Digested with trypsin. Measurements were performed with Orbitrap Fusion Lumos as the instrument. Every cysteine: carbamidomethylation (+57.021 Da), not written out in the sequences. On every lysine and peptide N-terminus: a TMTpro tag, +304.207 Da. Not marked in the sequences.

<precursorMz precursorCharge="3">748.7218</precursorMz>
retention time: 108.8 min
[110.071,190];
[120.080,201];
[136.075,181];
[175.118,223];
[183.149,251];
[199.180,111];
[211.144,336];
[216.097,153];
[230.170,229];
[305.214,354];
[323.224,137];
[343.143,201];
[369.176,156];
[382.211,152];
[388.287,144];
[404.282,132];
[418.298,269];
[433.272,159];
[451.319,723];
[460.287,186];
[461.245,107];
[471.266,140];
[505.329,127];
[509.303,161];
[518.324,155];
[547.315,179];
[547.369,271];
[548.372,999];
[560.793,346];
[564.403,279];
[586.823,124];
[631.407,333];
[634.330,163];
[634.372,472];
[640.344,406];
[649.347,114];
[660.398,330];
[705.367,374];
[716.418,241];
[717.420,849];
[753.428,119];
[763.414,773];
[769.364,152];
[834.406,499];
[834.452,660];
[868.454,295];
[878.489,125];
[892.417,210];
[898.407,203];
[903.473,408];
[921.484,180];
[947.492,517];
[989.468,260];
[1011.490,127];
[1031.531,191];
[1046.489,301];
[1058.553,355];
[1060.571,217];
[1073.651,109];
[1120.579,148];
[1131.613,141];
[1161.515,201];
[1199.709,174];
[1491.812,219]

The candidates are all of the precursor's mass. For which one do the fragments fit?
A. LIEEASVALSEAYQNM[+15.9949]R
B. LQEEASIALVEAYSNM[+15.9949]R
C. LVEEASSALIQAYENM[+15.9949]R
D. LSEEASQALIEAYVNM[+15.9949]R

D, i.e. LSEEASQALIEAYVNM[+15.9949]R. b and y ions matched to peaks: 2 for A, 2 for B, 2 for C and 11 for D.

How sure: 0.99
Annotation: 136.075 -> imm(Y), 175.118 -> y1, 305.214 -> tag ion, 418.298 -> b1, 471.266 -> y4-CH4SO, 505.329 -> b2, 634.330 -> y5-CH4SO, 634.372 -> b3, 705.367 -> y6-CH4SO, 763.414 -> b4, 769.364 -> y6, 834.406 -> y7-CH4SO, 834.452 -> b5, 898.407 -> y7, 903.473 -> b6-H2O, 921.484 -> b6, 947.492 -> y8-CH4SO, 1011.490 -> y8, 1031.531 -> b7-H2O, 1060.571 -> y9-CH4SO, 1120.579 -> b8, 1131.613 -> y10-CH4SO